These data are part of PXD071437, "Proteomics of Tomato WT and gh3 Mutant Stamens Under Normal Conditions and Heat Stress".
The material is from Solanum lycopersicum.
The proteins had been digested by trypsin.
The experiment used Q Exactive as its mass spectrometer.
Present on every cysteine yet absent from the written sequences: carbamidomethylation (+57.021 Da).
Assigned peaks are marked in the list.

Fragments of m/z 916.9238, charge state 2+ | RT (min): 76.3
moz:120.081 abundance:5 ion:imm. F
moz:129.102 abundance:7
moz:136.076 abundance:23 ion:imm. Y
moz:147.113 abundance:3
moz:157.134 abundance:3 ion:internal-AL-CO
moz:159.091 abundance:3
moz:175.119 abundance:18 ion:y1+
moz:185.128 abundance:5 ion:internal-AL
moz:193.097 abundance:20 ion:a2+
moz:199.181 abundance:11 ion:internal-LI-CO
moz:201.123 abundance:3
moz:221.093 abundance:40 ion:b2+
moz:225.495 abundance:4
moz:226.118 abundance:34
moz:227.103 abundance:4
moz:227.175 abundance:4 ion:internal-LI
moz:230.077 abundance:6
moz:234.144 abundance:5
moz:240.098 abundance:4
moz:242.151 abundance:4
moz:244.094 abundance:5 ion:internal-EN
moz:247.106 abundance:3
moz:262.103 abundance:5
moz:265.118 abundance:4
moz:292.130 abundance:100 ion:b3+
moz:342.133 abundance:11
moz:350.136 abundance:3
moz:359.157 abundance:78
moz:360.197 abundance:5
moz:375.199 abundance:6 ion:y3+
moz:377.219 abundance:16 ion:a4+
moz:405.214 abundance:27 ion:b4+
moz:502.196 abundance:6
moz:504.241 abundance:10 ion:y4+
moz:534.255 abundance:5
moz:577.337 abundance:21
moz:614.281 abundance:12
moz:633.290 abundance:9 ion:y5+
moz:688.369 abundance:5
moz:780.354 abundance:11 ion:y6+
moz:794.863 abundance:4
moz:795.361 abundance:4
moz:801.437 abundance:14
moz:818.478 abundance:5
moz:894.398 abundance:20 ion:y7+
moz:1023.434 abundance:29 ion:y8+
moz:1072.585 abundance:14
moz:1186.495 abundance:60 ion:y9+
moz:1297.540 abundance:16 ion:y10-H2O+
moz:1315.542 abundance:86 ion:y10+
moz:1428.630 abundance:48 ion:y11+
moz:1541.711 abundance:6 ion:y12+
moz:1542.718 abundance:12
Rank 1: GYALIEYENFEEAER
Posterior probability: 0.99
Formula: C82H117N19O29 | Theoretical neutral mass: 1831.8265 Da | Intensity explained: 67% | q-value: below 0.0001 | Protein: RNA-binding protein 8A (RBM8, K4C7H6) | Species: Solanum lycopersicum | Order not shown by the fragments: G1-Y2, A13-E14